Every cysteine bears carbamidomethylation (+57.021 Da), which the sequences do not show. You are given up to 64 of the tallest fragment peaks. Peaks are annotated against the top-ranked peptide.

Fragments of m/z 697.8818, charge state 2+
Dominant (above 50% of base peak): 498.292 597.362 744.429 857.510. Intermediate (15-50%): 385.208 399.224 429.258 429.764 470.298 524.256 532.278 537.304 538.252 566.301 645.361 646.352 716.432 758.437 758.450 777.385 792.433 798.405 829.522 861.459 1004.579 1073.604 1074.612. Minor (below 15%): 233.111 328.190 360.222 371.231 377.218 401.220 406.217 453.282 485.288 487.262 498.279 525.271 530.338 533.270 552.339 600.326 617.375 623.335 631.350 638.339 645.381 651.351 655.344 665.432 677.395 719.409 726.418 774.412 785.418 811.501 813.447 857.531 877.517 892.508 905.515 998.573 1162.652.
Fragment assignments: y(2) at 233.111, b(3) at 328.190, b(4) at 385.208, int(LDGL) at 399.224, a(5) at 470.298, b(5) at 498.292, y(5) at 538.252, b(6) at 597.362, a(7) at 716.432, b(7)-18 at 726.418, b(7) at 744.429, y(7) at 798.405, a(8) at 829.522, b(8) at 857.510, b(9) at 1004.579, b(10)-18 at 1073.604, b(11) at 1162.652
Proposed peptide: VLDGLVFLFSAVD (99%)
Modifications: none
Theoretical neutral mass: 1393.7493 Da
Error: -0.2 ppm
Termini: one end was not made by the enzyme

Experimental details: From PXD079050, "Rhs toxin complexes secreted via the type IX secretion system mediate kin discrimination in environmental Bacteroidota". Taxon: Chryseobacterium nematophagum. The sample: material: culture supernatant (secreted proteins); time: overnight culture; extract: TCA precipitation. Peptides were generated by digestion with trypsin. Measured on timsTOF HT.